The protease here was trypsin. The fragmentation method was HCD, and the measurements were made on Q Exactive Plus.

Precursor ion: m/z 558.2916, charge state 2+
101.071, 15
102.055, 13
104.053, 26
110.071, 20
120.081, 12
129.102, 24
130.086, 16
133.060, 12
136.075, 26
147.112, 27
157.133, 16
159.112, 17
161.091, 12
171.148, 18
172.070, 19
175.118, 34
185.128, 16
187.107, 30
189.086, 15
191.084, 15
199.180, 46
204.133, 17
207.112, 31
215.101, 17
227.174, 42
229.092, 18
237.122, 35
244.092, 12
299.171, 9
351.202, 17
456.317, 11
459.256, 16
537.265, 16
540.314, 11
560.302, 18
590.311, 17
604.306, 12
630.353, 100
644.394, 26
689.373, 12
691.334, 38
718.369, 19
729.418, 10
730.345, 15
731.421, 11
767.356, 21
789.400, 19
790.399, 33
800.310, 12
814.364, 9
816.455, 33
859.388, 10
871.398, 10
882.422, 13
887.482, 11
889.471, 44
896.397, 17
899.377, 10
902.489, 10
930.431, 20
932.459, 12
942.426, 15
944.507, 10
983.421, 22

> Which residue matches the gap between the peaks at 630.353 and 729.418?
The gap amounts to 99.065; the matching residue is valine (V) at residue mass 99.068.

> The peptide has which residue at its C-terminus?
R = arginine.

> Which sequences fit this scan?
1) NGGASVPSITGR: near certain, 99%

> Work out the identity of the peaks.
630.35  y(6)
175.12  y(1)
816.46  y(8)
172.07  b(2)
229.09  b(3)
887.48  y(9)
729.42  y(7)
944.51  y(10)